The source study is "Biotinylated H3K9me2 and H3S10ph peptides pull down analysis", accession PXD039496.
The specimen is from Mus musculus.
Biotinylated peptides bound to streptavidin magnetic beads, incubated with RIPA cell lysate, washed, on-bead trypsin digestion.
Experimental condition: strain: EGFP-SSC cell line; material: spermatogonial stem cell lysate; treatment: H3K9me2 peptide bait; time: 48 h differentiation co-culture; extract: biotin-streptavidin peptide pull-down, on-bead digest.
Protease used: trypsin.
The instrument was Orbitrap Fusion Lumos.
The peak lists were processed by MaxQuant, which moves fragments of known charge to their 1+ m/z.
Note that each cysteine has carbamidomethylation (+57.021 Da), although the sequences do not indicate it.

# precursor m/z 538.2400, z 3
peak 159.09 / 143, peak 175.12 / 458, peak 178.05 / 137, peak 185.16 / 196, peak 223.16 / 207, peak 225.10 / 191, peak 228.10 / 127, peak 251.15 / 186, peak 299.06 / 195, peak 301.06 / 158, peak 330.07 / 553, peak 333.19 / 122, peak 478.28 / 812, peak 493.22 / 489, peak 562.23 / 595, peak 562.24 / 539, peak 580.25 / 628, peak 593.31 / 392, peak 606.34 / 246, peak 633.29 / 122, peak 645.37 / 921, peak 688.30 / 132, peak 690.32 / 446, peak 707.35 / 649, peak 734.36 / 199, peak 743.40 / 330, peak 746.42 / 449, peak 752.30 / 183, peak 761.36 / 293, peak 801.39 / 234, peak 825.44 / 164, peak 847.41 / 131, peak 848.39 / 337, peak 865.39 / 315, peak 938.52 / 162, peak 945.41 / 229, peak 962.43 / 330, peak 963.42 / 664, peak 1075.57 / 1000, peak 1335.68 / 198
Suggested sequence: HSGPNSADS(-h2o)ANDGFVR
Estimated probability: 70%
Other possibilities: HSGPNSAD(-h2o)SANDGFVR 20%
Protein match: Heterogeneous nuclear ribonucleoprotein F (Hnrnpf, Q9Z2X1) | Location: 99-114 | Precursor neutral mass: 1611.698 Da
Fragment matches (first sequence):
peak 159.09 / 143 ?, peak 175.12 / 458 y1, peak 178.05 / 137 ?, peak 185.16 / 196 ?, peak 223.16 / 207 ?, peak 225.10 / 191 b2, peak 228.10 / 127 ?, peak 251.15 / 186 ?, peak 299.06 / 195 ?, peak 301.06 / 158 ?, peak 330.07 / 553 ?, peak 333.19 / 122 ?, peak 478.28 / 812 y4, peak 493.22 / 489 b5, peak 562.23 / 595 b6-18, peak 562.24 / 539 ?, peak 580.25 / 628 b6, peak 593.31 / 392 y5, peak 606.34 / 246 ?, peak 633.29 / 122 ?, peak 645.37 / 921 ?, peak 688.30 / 132 ?, peak 690.32 / 446 y6-17, peak 707.35 / 649 y6, peak 734.36 / 199 ?, peak 743.40 / 330 ?, peak 746.42 / 449 ?, peak 752.30 / 183 ?, peak 761.36 / 293 y7-17, peak 801.39 / 234 ?, peak 825.44 / 164 ?, peak 847.41 / 131 y8, peak 848.39 / 337 ?, peak 865.39 / 315 ?, peak 938.52 / 162 ?, peak 945.41 / 229 y9-17, peak 962.43 / 330 y9, peak 963.42 / 664 ?, peak 1075.57 / 1000 ?, peak 1335.68 / 198 ?